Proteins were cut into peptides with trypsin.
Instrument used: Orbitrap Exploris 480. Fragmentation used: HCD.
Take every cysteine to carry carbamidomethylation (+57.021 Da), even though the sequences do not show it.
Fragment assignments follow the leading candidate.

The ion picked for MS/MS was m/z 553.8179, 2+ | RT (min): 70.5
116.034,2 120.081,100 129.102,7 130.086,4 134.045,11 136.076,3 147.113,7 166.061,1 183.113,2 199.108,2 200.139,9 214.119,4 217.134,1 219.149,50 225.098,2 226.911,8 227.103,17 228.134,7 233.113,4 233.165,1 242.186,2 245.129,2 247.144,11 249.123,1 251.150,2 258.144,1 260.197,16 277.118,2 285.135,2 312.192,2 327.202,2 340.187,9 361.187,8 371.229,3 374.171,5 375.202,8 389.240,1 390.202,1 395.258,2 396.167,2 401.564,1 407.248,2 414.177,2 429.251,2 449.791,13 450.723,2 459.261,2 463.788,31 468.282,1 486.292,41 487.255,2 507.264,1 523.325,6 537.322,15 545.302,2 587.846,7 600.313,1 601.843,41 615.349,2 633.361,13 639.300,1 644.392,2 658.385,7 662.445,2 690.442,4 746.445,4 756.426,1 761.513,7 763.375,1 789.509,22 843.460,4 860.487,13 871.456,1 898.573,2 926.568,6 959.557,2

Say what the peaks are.
120.081 [F immonium], 129.102 [y1-H2O], 130.086 [y1-NH3], 147.113 [y1], 199.108 [internal-PE-CO], 200.139 [internal-NL-CO], 214.119 [internal-VN], 217.134 [internal-FP-CO], 219.149 [a2], 227.103 [internal-PE], 228.134 [internal-NL], 242.186 [y2-H2O], 245.129 [internal-FP], 247.144 [b2], 260.197 [y2], 327.202 [internal-VNL], 340.187 [internal-PEI], 361.187 [b3], 371.229 [y3-H2O], 374.171 [internal-FPE], 375.202 [internal-NLF], 389.240 [y3], 468.282 [y4-H2O], 486.292 [y4], 487.255 [internal-LFPE], 545.302 [precursor-NH3(2+)], 615.349 [y5-H2O], 633.361 [y5], 746.445 [y6], 843.460 [y7-NH3], 860.487 [y7], 959.557 [y8]

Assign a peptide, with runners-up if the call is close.
FVNLFPEIK (prob. 99%)